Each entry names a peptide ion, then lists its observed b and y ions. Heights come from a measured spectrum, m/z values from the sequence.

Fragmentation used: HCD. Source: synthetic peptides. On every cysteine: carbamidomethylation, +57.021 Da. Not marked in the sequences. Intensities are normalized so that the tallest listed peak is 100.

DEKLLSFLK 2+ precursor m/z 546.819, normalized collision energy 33
147.113 100 y1
245.077 22 b2
260.197 67 y2
373.172 19 b3
407.265 17 y3
424.784 80 y7(2+)
486.256 37 b4
489.305 66 y8(2+)
494.297 55 y4
599.340 17 b5
607.381 94 y5
686.372 12 b6
720.465 99 y6
833.440 27 b7
848.560 38 y7
946.524 11 b8
977.603 5 y8

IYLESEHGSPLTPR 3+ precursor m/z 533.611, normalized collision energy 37
175.119 10 y1
272.172 31 y2
277.155 43 b2
292.182 2 y5(2+)
373.219 13 y3
390.239 1 b3
432.738 70 y8(2+)
465.222 1 b8(2+)
486.303 5 y4
497.259 5 y9(2+)
540.775 26 y10(2+)
583.356 59 y5
605.297 23 y11(2+)
661.839 40 y12(2+)
670.388 26 y6
727.410 100 y7
735.356 1 b6
743.370 15 y13(2+)
864.469 34 y8
993.511 7 y9
1080.543 16 y10
1113.521 1 b10
1209.586 9 y11
1322.670 1 y12

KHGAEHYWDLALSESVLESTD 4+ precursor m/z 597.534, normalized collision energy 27
134.045 32 y1
235.092 23 y2
322.124 4 y3
413.196 3 b10(3+)
562.749 15 b9(2+)
564.251 3 y5
575.606 3 b15(3+)
619.291 30 b10(2+)
646.323 4 b17(3+)
654.810 100 b11(2+)
660.321 4 b6
711.352 56 b12(2+)
718.348 10 b19(3+)
754.868 17 b13(2+)
819.389 6 b14(2+)
862.905 18 b15(2+)
912.439 14 b16(2+)
968.981 9 b17(2+)

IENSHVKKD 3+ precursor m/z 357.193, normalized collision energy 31
134.045 24 y1
243.134 14 b2
262.140 100 y2
313.685 37 y5(2+)
357.201 40 y6(2+)
390.235 64 y3
414.222 47 y7(2+)
478.743 56 y8(2+)
489.303 49 y4
626.362 38 y5
713.394 34 y6

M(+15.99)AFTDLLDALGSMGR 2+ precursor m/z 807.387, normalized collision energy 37
175.119 61 y1
219.080 91 b2
232.140 23 y2
366.148 28 b3
507.234 35 y5
620.318 22 y6
691.356 100 y7
806.383 67 y8
919.467 59 y9
1032.551 46 y10
1147.578 32 y11
1248.625 55 y12
1395.694 24 y13

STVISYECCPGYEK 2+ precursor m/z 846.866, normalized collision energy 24
147.113 4 y1
189.087 7 b2
276.155 8 y2
288.155 50 b3
401.239 19 b4
439.219 3 y3
488.271 9 b5
496.240 2 y4
521.702 1 y8(2+)
593.293 30 y5
603.234 5 y9(2+)
646.750 5 y10(2+)
651.335 2 b6
703.292 16 y11(2+)
752.826 7 y12(2+)
753.324 16 y6
780.377 3 b7
803.350 1 y13(2+)
913.354 25 y7
940.408 1 b8
1042.397 33 y8
1100.439 2 b9
1205.460 38 y9
1254.513 1 b11
1292.492 100 y10
1405.576 26 y11
1417.576 2 b12
1504.645 3 y12
1546.619 1 b13

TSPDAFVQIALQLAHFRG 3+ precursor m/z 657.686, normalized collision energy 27
189.087 41 b2
379.209 6 y3
471.269 6 y8(2+)
516.268 24 y4
587.305 32 y5
627.359 35 y11(2+)
676.893 35 y12(2+)
700.389 16 y6
750.428 30 y13(2+)
785.946 37 y14(2+)
828.448 18 y7
843.460 50 y15(2+)
891.986 100 y16(2+)
941.532 7 y8
1012.569 22 y9
1125.653 5 y10

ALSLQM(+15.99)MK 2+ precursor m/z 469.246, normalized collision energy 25
147.113 2 y1
185.128 31 b2
272.160 7 b3
277.127 1 y4(2+)
278.153 1 y2
333.669 1 y5(2+)
377.185 7 y6(2+)
385.245 1 b4
425.189 5 y3
433.727 7 y7(2+)
553.247 17 y4
666.331 13 y5
753.363 100 y6
866.447 2 y7

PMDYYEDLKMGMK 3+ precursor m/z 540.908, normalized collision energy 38
147.113 86 y1
229.101 23 b2
278.153 18 y2
335.175 48 y3
344.127 100 b3
354.201 21 y6(2+)
466.215 94 y4
507.191 38 b4
557.767 18 y9(2+)
594.310 60 y5
670.254 5 b5
707.394 36 y6
799.297 5 b6
822.421 51 y7
914.324 8 b7
951.464 54 y8
1114.527 32 y9

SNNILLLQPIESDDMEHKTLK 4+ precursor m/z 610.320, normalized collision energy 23
147.113 1 y1
202.082 3 b2
260.197 1 y2
316.125 2 b3
429.209 6 b4
514.920 22 y13(3+)
542.293 7 b5
557.607 1 y14(3+)
595.301 1 y15(3+)
602.287 3 y10(2+)
626.398 1 y5
632.996 1 y16(3+)
655.377 19 b6
666.809 8 y11(2+)
670.691 1 y17(3+)
723.351 3 y12(2+)
768.461 6 b7
771.877 100 y13(2+)
835.906 4 y14(2+)
892.448 3 y15(2+)
896.520 2 b8
948.990 2 y16(2+)
1005.532 2 y17(2+)

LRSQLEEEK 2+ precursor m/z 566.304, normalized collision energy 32
147.113 100 y1
276.155 46 y2
405.198 18 y3
727.410 46 b6
856.452 92 b7
862.415 23 y7
985.495 43 b8

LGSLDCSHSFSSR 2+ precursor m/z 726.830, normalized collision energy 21
175.119 16 y1
258.145 15 b3
349.183 31 y3
484.206 15 y8(2+)
486.256 46 b5
496.251 25 y4
541.720 37 y9(2+)
583.283 65 y5
598.262 46 y10(2+)
641.778 100 y11(2+)
670.288 97 y12(2+)
720.342 42 y6
733.319 18 b7
807.374 41 y7
870.377 37 b8
967.405 61 y8
1082.432 41 y9
1104.478 14 b10

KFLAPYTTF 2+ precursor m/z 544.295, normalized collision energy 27
166.086 100 y1
267.134 87 y2
276.171 5 b2
279.176 3 b5(2+)
360.708 1 b6(2+)
368.182 9 y3
389.255 19 b3
411.231 5 b7(2+)
460.292 72 b4
461.755 1 b8(2+)
531.245 2 y4
557.345 14 b5
628.298 48 y5
699.335 14 y6
720.408 42 b6
812.419 1 y7
821.456 67 b7
922.503 64 b8